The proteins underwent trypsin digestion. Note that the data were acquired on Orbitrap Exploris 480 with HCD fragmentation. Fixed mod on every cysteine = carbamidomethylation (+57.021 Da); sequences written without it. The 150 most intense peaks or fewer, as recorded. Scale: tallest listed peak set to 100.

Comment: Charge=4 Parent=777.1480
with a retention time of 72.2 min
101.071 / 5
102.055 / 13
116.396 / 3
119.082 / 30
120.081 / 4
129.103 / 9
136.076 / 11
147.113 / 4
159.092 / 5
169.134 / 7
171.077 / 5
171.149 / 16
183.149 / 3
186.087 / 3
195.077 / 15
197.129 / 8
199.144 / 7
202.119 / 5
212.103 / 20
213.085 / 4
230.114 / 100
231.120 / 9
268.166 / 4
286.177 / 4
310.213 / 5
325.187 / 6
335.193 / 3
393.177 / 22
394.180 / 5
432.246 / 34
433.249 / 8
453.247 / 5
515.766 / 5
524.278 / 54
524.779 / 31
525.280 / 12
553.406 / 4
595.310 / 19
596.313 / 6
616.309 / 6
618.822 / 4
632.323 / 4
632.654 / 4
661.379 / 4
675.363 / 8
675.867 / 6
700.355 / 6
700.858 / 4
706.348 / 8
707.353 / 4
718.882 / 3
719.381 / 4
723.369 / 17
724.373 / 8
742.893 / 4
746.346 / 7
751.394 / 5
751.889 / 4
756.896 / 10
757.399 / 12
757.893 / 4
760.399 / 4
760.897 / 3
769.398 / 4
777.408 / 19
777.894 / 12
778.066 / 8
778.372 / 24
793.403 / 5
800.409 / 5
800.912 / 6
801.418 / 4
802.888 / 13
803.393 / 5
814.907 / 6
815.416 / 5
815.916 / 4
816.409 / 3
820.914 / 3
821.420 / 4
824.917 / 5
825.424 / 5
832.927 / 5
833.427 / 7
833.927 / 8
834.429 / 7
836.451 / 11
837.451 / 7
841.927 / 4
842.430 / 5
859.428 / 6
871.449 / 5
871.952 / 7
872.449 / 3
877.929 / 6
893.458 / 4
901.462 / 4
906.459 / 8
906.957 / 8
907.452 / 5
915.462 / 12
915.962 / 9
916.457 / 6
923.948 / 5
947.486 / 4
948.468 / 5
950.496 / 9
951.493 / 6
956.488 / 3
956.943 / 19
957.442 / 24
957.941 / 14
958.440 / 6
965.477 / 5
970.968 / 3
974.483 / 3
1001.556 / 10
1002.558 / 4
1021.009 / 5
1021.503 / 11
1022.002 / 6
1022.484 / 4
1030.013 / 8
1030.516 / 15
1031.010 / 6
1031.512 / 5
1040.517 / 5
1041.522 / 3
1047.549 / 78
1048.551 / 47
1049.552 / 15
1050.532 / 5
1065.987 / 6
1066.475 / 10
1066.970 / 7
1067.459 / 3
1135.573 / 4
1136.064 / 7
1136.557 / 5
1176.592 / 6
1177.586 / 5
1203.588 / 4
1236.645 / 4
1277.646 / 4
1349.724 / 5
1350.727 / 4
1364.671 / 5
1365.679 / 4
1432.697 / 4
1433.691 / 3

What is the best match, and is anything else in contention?
1. TQYPLSGSHDKFAPVLSTEPNIQYPSTK	99%

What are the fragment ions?
101.07 [imm. Q], 102.06 [imm. E], 120.08 [imm. F], 129.10 [y1-H2O], 136.08 [imm. Y], 147.11 [y1], 169.13 [int PV-CO], 197.13 [int PV], 202.12 [a2], 212.10 [b2-H2O], 213.09 [b2-NH3], 230.11 [b2], 231.12 [b2 M+1], 268.17 [int APV], 310.21 [int PVL], 325.19 [int PNI], 335.19 [y3], 393.18 [b3], 394.18 [b3 M+1], 432.25 [y4], 433.25 [y4 M+1], 453.25 [int PNIQ], 515.77 [y9-NH3++], 524.28 [y9++], 524.78 [y9++ M+1], 525.28 [y9++ M+2], 595.31 [y5], 596.31 [y5 M+1], 616.31 [int PNIQY], 706.35 [y6-NH3], 707.35 [y6-NH3 M+1], 723.37 [y6], 724.37 [y6 M+1], 814.91 [b15++], 815.42 [b15++ M+1], 815.92 [b15++ M+2], 836.45 [y7], 837.45 [y7 M+1], 871.45 [b16++], 871.95 [b16++ M+1], 872.45 [b16++ M+2], 906.46 [b17-NH3++], 906.96 [b17-NH3++ M+1], 907.45 [b17-NH3++ M+2], 950.50 [y8], 951.49 [y8 M+1], 956.49 [b18-H2O++], 1021.01 [b19-H2O++], 1021.50 [b19-NH3++], 1022.00 [b19-NH3++ M+1], 1030.01 [b19++], 1030.52 [y9-NH3], 1031.51 [y9-NH3 M+1], 1047.55 [y9], 1048.55 [y9 M+1], 1049.55 [y9 M+2], 1176.59 [y10], 1177.59 [y10 M+1], 1277.65 [y11], 1364.67 [y12], 1365.68 [y12 M+1], 1432.70 [b13], 1433.69 [b13 M+1]

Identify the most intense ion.
Peak m/z 230.114 -> b2: the first 2 residues (TQ), charge 1+.